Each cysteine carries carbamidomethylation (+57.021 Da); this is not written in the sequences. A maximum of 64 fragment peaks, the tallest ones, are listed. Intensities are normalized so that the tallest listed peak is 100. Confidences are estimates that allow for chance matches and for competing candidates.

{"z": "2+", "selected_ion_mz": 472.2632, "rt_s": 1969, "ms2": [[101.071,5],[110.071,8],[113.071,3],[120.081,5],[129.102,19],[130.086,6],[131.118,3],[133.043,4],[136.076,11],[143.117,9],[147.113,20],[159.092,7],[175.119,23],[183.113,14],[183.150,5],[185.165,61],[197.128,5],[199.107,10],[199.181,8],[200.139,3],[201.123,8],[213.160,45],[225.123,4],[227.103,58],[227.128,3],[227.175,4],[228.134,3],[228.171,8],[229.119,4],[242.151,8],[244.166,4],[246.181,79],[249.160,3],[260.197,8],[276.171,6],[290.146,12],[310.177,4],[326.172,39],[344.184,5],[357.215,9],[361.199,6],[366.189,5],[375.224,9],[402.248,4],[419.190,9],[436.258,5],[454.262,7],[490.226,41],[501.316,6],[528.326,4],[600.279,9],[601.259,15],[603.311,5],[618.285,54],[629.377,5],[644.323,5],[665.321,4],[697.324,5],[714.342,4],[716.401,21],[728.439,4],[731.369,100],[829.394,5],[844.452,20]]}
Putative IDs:
#1 VLLQAEDR (98%)
Mods: none
Elemental formula: C40H70N12O14
Precursor mass error: -1.7 ppm
Measured neutral mass: 942.512 Da
Stretches of unproven order: none
Annotated peaks: [(101.071, "immonium Q"), (175.119, "y1"), (185.165, "a2"), (199.181, "int(LL-CO)"), (213.160, "b2"), (227.175, "int(LL)"), (242.151, "int(LQ)"), (290.146, "y2"), (366.189, "y6^2"), (419.190, "y3"), (490.226, "y4"), (600.279, "y5-H2O"), (601.259, "y5-NH3"), (618.285, "y5"), (714.342, "y6-NH3"), (731.369, "y6"), (844.452, "y7")]

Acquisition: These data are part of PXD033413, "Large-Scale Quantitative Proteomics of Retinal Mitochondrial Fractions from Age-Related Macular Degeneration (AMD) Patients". Source organism: Homo sapiens. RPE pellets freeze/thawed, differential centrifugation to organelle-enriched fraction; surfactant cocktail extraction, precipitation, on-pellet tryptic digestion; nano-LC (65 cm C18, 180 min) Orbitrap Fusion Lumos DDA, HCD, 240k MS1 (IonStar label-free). Experimental condition: material: retinal pigment epithelium, organelle-enriched fraction; clinical group: no AMD (Minnesota Grading System stage 1). Digestion protease: trypsin. Acquisition instrument: Orbitrap Fusion Lumos.